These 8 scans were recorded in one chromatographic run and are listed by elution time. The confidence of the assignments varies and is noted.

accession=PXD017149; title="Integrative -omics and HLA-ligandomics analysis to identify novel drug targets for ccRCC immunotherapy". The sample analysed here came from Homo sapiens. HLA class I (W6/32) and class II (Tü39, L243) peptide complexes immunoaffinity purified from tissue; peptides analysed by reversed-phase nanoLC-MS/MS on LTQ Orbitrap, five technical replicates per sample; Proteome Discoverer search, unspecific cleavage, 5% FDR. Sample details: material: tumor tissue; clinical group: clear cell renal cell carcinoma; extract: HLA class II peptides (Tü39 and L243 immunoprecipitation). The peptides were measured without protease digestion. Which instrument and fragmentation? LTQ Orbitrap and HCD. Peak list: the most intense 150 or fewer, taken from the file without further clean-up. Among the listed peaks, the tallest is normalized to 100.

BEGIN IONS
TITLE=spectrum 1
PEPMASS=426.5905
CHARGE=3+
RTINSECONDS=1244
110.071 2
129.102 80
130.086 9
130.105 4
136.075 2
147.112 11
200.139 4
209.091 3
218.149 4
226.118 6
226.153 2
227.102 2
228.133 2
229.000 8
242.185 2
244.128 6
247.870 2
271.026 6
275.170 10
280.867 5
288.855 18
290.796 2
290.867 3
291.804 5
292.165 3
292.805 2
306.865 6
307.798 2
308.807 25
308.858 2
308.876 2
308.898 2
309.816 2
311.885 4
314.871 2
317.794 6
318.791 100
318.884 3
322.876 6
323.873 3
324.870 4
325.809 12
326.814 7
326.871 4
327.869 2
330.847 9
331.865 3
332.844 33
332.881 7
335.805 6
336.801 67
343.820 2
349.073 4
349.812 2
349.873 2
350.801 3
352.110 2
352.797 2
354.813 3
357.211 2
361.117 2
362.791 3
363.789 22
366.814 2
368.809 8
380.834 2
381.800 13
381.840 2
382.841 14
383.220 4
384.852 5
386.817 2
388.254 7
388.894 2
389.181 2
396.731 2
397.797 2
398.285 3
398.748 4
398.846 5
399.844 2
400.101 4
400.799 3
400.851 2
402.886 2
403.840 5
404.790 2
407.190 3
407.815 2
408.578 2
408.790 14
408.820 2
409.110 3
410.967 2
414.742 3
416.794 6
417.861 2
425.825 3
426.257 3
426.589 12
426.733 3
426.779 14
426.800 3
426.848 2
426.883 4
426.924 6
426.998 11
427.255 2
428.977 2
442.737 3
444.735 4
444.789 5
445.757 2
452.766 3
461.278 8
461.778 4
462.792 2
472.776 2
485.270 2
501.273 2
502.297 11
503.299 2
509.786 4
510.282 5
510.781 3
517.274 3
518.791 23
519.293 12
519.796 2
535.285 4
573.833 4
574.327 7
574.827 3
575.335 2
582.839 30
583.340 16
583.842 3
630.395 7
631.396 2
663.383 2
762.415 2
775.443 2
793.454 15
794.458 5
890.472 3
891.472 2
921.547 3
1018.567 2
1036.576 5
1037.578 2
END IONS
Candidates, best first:
* LKDKYKNIGAK: confident, 99%
Molecular formula: C58H100N16O16
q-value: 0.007
Protein: 60 kDa heat shock protein, mitochondrial (HSPD1, P10809)
Measured neutral mass: 1276.750 Da
Peak assignments:
m/z 129.10: y1-H2O
m/z 130.09: y1-NH3
m/z 130.11: y1-H2O+i
m/z 136.08: Y immonium
m/z 147.11: y1
m/z 200.14: y2-H2O
m/z 218.15: y2
m/z 242.19: b2
m/z 275.17: y3
m/z 357.21: b3
m/z 388.25: y4
m/z 388.89: y10³⁺
m/z 407.19: internal DKY
m/z 426.59: parent³⁺
m/z 445.76: b7²⁺
m/z 452.77: y8-NH3²⁺
m/z 461.28: y8²⁺
m/z 461.78: y8²⁺+i
m/z 485.27: y5-NH3
m/z 502.30: y5
m/z 503.30: y5+i
m/z 509.79: y9-H2O²⁺
m/z 510.28: y9-NH3²⁺
m/z 510.78: y9-NH3²⁺+i
m/z 518.79: y9²⁺
m/z 519.29: internal YKNI
m/z 535.29: internal KDKY
m/z 573.83: y10-H2O²⁺
m/z 574.33: y10-NH3²⁺
m/z 574.83: y10-NH3²⁺+i
m/z 582.84: y10²⁺
m/z 583.34: y10²⁺+i
m/z 583.84: y10²⁺+2i
m/z 630.40: y6
m/z 631.40: y6+i
m/z 793.45: y7
m/z 794.46: y7+i
m/z 921.55: y8
m/z 1018.57: y9-H2O
m/z 1036.58: y9
m/z 1037.58: y9+i

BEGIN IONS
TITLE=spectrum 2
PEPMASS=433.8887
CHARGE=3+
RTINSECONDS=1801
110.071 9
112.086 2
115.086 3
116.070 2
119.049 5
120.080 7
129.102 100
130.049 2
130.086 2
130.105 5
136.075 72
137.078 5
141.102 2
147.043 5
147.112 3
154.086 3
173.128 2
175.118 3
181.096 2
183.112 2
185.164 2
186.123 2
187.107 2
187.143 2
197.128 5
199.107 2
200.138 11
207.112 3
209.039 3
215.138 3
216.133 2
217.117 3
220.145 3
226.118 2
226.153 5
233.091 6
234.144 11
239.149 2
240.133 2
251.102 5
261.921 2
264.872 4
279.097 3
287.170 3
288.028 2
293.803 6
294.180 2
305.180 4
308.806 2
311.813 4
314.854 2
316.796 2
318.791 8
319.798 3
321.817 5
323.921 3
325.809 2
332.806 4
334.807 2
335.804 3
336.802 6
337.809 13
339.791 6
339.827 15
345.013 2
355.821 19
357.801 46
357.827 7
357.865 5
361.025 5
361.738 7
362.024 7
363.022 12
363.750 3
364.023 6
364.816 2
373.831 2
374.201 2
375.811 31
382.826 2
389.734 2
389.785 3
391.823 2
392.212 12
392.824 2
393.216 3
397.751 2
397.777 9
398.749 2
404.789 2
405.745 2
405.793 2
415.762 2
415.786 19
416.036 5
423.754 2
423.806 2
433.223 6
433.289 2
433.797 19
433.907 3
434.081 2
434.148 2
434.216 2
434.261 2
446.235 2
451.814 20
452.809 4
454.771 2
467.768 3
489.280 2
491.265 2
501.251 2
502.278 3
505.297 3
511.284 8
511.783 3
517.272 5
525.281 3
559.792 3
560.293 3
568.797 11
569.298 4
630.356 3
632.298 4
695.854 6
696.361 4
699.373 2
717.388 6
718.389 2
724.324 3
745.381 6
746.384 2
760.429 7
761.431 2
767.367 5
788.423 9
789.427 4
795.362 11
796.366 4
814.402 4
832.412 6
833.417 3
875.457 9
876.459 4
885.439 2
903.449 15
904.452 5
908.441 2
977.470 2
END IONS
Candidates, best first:
* YDTRTSALSAKS: confident, 98%
Molecular formula: C54H90N16O21
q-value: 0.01
Protein: Vitamin D-binding protein (GC, P02774)
Measured neutral mass: 1298.644 Da
Peak assignments:
m/z 112.09: R-NH3 immonium
m/z 136.08: Y immonium
m/z 137.08: Y immonium+i
m/z 216.13: y2-H2O
m/z 217.12: y2-NH3
m/z 234.14: y2
m/z 251.10: a2
m/z 279.10: b2
m/z 287.17: y3-H2O
m/z 305.18: y3
m/z 374.20: y4-H2O
m/z 392.21: y4
m/z 393.22: y4+i
m/z 446.24: internal TRTS
m/z 502.28: y10-H2O²⁺
m/z 505.30: y5
m/z 511.28: y10²⁺
m/z 511.78: y10²⁺+i
m/z 559.79: y11-H2O²⁺
m/z 560.29: y11-H2O²⁺+i
m/z 568.80: y11²⁺
m/z 569.30: y11²⁺+i
m/z 724.32: b6
m/z 767.37: a7
m/z 795.36: b7
m/z 796.37: b7+i
m/z 908.44: b8
m/z 977.47: b9-H2O

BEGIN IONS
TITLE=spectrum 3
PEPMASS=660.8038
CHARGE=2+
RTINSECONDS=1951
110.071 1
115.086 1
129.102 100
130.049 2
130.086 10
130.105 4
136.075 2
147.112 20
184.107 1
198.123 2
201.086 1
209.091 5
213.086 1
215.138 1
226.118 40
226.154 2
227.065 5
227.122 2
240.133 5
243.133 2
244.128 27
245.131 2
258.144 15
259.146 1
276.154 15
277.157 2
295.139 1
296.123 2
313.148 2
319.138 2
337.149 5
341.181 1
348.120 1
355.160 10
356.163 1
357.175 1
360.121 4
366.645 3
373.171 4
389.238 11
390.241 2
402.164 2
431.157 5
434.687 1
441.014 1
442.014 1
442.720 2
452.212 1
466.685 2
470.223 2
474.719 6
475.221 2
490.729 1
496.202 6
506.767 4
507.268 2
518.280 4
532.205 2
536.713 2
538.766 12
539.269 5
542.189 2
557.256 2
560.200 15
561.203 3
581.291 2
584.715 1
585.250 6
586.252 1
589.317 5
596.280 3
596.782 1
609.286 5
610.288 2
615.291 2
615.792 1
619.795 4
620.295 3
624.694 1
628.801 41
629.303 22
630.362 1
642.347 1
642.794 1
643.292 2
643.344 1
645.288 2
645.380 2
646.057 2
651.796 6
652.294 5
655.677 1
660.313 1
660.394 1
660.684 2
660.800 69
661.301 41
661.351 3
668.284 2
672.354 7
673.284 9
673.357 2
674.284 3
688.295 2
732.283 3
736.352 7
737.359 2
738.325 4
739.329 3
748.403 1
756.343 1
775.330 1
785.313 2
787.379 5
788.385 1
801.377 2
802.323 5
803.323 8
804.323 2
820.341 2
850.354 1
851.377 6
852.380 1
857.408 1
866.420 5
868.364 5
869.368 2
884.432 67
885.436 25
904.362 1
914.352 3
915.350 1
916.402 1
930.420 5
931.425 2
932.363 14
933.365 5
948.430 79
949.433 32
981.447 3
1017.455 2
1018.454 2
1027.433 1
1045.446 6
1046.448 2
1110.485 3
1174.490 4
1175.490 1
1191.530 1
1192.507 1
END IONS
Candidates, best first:
* (+42.01)-SDKPDM(+15.99)AEIEK: confident, 99%
Molecular formula: C54H89N13O23S
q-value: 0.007
Protein: Thymosin beta-4 (TMSB4X, P62328)
Measured neutral mass: 1319.593 Da
Peak assignments:
m/z 129.10: y1-H2O
m/z 130.05: b1
m/z 130.09: y1-NH3
m/z 130.11: y1-H2O+i
m/z 147.11: y1
m/z 227.07: b2-H2O
m/z 258.14: y2-H2O
m/z 259.15: y2-H2O+i
m/z 276.15: y2
m/z 277.16: y2+i
m/z 341.18: internal DKP
m/z 348.12: internal M(+15.99)AE
m/z 355.16: b3-H2O
m/z 356.16: b3-H2O+i
m/z 360.12: internal PDM(+15.99)
m/z 366.65: b6²⁺
m/z 373.17: b3
m/z 389.24: y3
m/z 390.24: y3+i
m/z 402.16: b7²⁺
m/z 431.16: internal PDM(+15.99)A
m/z 442.72: y8-CH4SO²⁺
m/z 452.21: b4-H2O
m/z 466.69: b8²⁺
m/z 470.22: b4
m/z 474.72: y8²⁺
m/z 475.22: y8²⁺+i
m/z 506.77: y9-CH4SO²⁺
m/z 507.27: y9-CH4SO²⁺+i
m/z 518.28: y4
m/z 538.77: y9²⁺
m/z 539.27: y9²⁺+i
m/z 557.26: a5
m/z 560.20: internal PDM(+15.99)AE
m/z 561.20: internal PDM(+15.99)AE+i
m/z 585.25: b5
m/z 586.25: b5+i
m/z 589.32: y5
m/z 596.28: y10²⁺
m/z 596.78: y10²⁺+i
m/z 628.80: parent-CH4SO²⁺
m/z 629.30: parent-CH4SO²⁺+i
m/z 651.80: parent-H2O²⁺
m/z 652.29: parent-H2O²⁺+i
m/z 660.80: parent²⁺
m/z 661.30: parent²⁺+i
m/z 668.28: b6-CH4SO
m/z 672.35: y6-CH4SO
m/z 673.28: internal PDM(+15.99)AEI
m/z 673.36: y6-CH4SO+i
m/z 674.28: internal PDM(+15.99)AEI+i
m/z 732.28: b6
m/z 736.35: y6
m/z 737.36: y6+i
m/z 775.33: a7
m/z 785.31: b7-H2O
m/z 787.38: y7-CH4SO
m/z 788.39: y7-CH4SO+i
m/z 803.32: b7
m/z 804.32: b7+i
m/z 851.38: y7
m/z 852.38: y7+i
m/z 868.36: b8-CH4SO
m/z 869.37: b8-CH4SO+i
m/z 884.43: y8-CH4SO
m/z 885.44: y8-CH4SO+i
m/z 904.36: a8
m/z 914.35: b8-H2O
m/z 915.35: b8-H2O+i
m/z 930.42: y8-H2O
m/z 931.43: y8-H2O+i
m/z 932.36: b8
m/z 933.37: b8+i
m/z 948.43: y8
m/z 949.43: y8+i
m/z 981.45: b9-CH4SO
m/z 1017.46: a9
m/z 1018.45: a9+i
m/z 1027.43: b9-H2O
m/z 1045.45: b9
m/z 1046.45: b9+i
m/z 1110.49: b10-CH4SO
m/z 1174.49: b10
m/z 1175.49: b10+i

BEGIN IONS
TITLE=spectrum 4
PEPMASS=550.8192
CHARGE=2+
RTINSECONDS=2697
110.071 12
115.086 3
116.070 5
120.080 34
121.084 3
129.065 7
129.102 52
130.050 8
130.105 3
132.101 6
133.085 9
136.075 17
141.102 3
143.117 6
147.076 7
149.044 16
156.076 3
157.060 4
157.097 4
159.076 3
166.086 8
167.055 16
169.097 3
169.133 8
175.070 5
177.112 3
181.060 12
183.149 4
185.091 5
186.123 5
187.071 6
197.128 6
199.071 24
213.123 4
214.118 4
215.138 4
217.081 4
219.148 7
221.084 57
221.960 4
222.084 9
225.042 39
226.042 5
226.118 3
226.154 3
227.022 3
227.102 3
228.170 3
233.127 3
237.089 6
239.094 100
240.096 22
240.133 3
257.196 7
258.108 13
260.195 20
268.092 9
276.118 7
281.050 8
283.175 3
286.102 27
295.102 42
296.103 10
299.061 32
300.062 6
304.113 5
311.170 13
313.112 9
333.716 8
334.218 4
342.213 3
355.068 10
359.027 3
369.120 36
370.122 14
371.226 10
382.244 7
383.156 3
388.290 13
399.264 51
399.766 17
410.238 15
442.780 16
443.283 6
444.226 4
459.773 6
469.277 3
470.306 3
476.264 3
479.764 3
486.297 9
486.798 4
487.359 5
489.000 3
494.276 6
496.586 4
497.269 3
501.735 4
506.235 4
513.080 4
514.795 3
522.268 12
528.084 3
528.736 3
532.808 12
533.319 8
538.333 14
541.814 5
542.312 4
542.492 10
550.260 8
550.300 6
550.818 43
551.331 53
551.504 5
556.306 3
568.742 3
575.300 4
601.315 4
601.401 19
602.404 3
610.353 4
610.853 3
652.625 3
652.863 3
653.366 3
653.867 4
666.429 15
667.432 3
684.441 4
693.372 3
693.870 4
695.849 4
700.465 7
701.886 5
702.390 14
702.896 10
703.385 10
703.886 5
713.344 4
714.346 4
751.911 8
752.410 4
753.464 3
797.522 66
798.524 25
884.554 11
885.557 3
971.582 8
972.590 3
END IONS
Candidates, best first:
* (+42.01)-SSSPVNVKKL: confident, 99%
Molecular formula: C48H85N13O16
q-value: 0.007
Protein: Heterogeneous nuclear ribonucleoprotein U (HNRNPU, Q00839)
Measured neutral mass: 1099.624 Da
Peak assignments:
m/z 130.05: b1
m/z 132.10: y1
m/z 199.07: b2-H2O
m/z 217.08: b2
m/z 260.20: y2
m/z 276.12: a3
m/z 286.10: b3-H2O
m/z 304.11: b3
m/z 311.17: internal PVN
m/z 342.21: internal NVK
m/z 383.16: b4-H2O
m/z 388.29: y3
m/z 399.26: y7²⁺
m/z 399.77: y7²⁺+i
m/z 410.24: internal PVNV
m/z 442.78: y8²⁺
m/z 443.28: y8²⁺+i
m/z 470.31: internal NVKK
m/z 476.26: b9-H2O²⁺
m/z 486.30: y9²⁺
m/z 486.80: y9²⁺+i
m/z 487.36: y4
m/z 538.33: internal PVNVK
m/z 541.81: parent-H2O²⁺
m/z 542.31: parent-H2O²⁺+i
m/z 550.82: parent²⁺
m/z 601.40: y5
m/z 602.40: y5+i
m/z 666.43: internal PVNVKK
m/z 667.43: internal PVNVKK+i
m/z 700.47: y6
m/z 713.34: b7
m/z 714.35: b7+i
m/z 797.52: y7
m/z 798.52: y7+i
m/z 884.55: y8
m/z 885.56: y8+i
m/z 971.58: y9
m/z 972.59: y9+i

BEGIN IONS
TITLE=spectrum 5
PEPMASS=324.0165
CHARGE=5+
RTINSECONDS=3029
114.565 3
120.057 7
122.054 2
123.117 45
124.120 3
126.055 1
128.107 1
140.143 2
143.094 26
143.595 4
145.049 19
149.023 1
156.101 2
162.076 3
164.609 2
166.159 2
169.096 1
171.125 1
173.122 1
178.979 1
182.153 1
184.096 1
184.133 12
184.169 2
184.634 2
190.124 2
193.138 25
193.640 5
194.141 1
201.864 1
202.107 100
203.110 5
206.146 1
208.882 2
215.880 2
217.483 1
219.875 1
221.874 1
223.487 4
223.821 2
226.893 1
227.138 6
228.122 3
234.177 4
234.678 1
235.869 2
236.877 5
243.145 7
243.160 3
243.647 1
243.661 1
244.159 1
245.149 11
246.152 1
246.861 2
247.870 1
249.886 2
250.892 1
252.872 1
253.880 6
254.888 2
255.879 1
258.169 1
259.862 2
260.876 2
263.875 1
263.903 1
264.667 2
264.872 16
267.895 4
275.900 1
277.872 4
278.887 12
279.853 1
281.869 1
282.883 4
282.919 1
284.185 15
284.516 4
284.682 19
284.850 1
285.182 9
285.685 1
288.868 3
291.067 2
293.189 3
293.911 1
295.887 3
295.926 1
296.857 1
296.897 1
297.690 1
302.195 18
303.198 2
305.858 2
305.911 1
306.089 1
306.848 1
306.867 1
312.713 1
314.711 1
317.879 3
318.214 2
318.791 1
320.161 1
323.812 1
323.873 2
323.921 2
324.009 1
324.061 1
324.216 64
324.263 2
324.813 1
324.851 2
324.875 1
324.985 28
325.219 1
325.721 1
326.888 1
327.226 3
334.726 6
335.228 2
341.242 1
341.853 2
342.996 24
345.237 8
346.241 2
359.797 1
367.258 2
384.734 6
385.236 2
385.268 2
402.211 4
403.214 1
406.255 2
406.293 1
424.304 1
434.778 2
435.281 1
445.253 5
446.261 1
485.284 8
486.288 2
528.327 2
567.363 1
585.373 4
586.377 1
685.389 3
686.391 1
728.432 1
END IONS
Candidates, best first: unidentified
Measured neutral mass: 1615.046 Da

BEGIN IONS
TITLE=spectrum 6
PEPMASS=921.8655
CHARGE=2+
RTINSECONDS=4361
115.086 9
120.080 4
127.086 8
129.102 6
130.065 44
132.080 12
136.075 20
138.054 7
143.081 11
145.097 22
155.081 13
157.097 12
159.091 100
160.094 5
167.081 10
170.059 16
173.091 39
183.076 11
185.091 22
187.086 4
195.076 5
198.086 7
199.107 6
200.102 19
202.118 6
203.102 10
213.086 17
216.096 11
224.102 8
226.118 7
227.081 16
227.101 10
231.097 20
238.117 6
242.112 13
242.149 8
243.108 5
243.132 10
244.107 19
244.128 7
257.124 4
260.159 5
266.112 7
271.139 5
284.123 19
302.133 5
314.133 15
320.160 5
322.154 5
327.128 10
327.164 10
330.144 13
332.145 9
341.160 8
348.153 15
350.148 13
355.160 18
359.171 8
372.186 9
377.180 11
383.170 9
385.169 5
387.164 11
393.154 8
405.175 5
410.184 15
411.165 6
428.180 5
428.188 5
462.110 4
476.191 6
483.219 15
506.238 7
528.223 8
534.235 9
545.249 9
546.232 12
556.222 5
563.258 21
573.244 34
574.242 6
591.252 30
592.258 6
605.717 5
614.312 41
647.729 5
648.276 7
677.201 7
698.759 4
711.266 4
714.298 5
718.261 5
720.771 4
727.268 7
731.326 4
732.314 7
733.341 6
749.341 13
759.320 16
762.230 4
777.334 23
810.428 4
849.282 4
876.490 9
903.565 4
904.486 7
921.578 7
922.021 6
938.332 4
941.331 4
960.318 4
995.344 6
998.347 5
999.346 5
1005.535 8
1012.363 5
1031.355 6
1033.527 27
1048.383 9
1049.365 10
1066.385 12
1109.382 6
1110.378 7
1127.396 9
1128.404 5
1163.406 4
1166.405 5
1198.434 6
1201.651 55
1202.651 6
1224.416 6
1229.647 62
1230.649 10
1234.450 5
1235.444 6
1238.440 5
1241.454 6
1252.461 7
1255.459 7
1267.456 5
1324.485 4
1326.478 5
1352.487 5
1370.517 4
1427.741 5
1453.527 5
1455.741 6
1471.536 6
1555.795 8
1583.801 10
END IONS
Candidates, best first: unidentified
Measured neutral mass: 1841.716 Da

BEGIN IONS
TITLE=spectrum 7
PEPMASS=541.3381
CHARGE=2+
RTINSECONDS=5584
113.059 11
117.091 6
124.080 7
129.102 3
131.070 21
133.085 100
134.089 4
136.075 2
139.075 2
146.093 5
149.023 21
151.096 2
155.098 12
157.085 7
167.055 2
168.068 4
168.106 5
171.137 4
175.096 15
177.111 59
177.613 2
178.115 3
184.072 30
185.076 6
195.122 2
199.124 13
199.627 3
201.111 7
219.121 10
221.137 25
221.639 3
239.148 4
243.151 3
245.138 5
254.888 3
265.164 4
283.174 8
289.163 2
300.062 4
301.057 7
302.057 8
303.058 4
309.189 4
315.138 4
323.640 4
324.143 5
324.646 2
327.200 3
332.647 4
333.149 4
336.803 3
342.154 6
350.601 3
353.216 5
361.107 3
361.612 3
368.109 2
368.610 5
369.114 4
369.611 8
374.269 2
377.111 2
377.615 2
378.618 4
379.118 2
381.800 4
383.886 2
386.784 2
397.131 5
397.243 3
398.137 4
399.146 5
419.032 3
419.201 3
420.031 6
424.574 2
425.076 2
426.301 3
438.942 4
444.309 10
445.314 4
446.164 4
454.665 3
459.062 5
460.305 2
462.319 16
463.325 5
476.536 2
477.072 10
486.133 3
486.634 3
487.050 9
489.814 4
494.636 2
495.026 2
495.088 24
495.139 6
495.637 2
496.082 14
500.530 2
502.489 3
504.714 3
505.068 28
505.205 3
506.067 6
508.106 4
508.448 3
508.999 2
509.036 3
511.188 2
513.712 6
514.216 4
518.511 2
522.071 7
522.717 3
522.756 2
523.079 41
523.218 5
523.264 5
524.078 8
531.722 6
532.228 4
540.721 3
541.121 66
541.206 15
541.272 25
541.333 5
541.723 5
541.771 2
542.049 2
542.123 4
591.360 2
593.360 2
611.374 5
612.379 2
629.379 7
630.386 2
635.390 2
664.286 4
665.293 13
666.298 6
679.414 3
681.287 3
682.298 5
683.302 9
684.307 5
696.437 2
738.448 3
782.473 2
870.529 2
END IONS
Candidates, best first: no confident match
Measured neutral mass: 1080.662 Da

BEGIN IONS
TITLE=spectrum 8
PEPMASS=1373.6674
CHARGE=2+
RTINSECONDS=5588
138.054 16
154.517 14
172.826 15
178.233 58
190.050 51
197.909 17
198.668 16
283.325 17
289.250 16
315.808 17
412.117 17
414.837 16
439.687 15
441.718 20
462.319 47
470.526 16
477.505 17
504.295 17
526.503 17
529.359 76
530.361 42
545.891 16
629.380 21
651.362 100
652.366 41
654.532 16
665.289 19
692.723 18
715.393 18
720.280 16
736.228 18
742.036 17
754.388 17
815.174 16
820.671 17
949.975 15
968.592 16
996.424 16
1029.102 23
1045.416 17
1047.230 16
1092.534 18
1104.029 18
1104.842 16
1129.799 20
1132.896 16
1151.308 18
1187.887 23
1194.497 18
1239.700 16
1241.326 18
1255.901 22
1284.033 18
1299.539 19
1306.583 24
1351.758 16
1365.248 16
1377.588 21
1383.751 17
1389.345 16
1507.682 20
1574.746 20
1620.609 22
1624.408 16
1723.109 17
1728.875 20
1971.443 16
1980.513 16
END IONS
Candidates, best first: none found
Measured neutral mass: 2745.320 Da